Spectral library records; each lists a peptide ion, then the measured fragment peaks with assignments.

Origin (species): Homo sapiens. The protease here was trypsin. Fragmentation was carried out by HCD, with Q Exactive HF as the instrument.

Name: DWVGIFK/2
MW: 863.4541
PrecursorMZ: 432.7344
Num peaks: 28
115.677 6
120.081 23 Imm-F
129.103 24 y1-H2O
130.066 17
130.087 14 y1-NH3
132.081 31
133.086 10
140.143 15
143.045 32
147.113 22 y1
159.092 13 Imm-W
187.087 21
208.953 7
214.192 21
239.079 6
256.108 12
270.181 18 internal VGI
274.118 100 a2
276.171 7 y2-H2O
278.251 6
284.104 18 b2-H2O
294.181 65 y2
302.114 39 b2
362.028 9
389.254 7 y3-H2O
464.284 42 y4
563.272 7
563.358 66 y5
Est. probability: 0.95